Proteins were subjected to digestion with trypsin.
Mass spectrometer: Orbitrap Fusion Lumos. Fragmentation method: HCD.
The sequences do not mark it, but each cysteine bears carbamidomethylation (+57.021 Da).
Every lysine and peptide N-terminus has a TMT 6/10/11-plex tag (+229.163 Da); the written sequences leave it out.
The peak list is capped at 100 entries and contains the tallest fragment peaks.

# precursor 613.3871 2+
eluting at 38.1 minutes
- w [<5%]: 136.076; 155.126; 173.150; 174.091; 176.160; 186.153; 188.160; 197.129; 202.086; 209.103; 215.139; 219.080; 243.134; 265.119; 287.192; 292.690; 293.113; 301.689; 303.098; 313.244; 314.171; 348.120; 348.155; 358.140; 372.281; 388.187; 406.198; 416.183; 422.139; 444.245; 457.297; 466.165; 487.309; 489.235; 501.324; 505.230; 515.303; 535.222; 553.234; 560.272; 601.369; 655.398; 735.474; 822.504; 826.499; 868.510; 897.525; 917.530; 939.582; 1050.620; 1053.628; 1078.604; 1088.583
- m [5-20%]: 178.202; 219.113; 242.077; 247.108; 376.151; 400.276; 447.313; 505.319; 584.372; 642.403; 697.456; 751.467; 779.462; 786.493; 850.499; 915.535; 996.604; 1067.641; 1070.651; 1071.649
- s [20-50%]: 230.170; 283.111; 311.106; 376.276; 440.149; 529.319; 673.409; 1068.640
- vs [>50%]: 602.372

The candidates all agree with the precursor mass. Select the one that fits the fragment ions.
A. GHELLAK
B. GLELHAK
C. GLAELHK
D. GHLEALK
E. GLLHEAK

Answer B: GLELHAK. The number of matched b and y ions is 6 for A, 12 for B, 6 for C, 4 for D and 8 for E.

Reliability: 0.99
Annotation:
  230.170 cleaved tag
  287.192 b1
  372.281 a2
  376.276 y1
  400.276 b2
  447.313 y2
  501.324 a3
  529.319 b3
  584.372 y3
  642.403 b4
  697.456 y4
  751.467 a5
  779.462 b5
  822.504 a6
  826.499 y5
  850.499 b6
  939.582 y6